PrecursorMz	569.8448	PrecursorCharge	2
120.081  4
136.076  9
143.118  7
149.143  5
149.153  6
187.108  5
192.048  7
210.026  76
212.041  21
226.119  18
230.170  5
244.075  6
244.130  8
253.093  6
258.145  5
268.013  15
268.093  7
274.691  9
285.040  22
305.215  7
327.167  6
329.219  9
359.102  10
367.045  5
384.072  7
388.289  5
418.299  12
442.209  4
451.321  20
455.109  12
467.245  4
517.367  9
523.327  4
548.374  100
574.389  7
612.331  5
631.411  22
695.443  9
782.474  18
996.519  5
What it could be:
* VSGISFPK(+304.21) (0.99)
Elemental formula: C47[13C]7H88N10[15N]2O14; Mass error: +2.8 ppm; Bond coverage: 6 of 7; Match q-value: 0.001; Protein: Threonine--tRNA ligase, mitochondrial (Tars2, Q3UQ84); Residues: 281-288; Species: Mus musculus
Fragment annotation:
120.08  imm F
187.11  b2
226.12  b3-H2O
244.13  b3
258.15  internal SGI
305.22  intact tag
451.32  y1
548.37  y2
695.44  y3
782.47  y4

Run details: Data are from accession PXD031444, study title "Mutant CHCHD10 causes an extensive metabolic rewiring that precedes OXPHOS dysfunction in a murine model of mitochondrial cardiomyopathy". The sample under study is from Mus musculus. Experimental condition: material: heart. The proteins underwent trypsin digestion. Which instrument and fragmentation? Orbitrap Fusion Lumos and HCD.